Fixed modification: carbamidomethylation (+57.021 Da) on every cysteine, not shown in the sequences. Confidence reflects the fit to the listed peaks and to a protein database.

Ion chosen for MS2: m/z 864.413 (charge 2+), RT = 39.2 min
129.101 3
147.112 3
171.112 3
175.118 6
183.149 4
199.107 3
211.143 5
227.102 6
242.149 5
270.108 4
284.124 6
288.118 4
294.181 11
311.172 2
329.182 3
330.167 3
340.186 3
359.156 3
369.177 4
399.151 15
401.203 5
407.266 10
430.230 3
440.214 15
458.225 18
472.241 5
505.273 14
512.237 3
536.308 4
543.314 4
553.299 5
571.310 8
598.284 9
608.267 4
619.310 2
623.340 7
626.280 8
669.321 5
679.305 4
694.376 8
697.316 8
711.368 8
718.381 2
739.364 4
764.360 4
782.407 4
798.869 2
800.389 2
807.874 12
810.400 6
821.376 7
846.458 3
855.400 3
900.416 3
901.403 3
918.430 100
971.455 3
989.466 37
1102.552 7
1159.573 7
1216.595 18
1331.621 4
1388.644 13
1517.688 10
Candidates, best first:
#1 LPEGDGGLAPGGSDASTAR	99%
Modifications: none
Molecular formula: C70H114N22O29
Theoretical neutral mass: 1726.8122 Da
From protein: Non-specific serine/threonine protein kinase (TGME49_268370, S8F440)
Residues: 912-930
Taxon: Toxoplasma gondii
Order not fixed by the main ion series: G12-D14, A15-A18
Fragment annotation: 918.430 y10; 989.466 y11; 1216.595 y14; 399.151 internal-PEGD; 505.273 y5; 1388.644 y16; 807.874 y18^2; 1517.688 y17; 598.284 a7; 711.368 a8; 626.280 b7; 1159.573 y13; 821.376 y9; 1102.552 y12; 227.102 internal-PE; 810.400 b9; 175.118 y1; 284.124 internal-PEG; 242.149 internal-GLA; 211.143 b2; 183.149 a2; 1331.621 y15; 782.407 a9; 739.364 b8; 764.360 y8; 608.267 b7-H2O; 512.237 b5; 171.112 internal-GL; 901.403 y10-NH3; 900.416 y10-H2O; 971.455 y11-H2O; 199.107 internal-PE-CO; 340.186 b3; 798.869 y18-H2O^2

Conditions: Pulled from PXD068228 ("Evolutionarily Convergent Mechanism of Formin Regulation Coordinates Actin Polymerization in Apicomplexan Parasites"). The origin of the sample is Toxoplasma gondii ME49. Sample details: strain: ME49; extract: in-gel tryptic digest. Proteolysis: trypsin. Instrument of acquisition: Orbitrap Eclipse.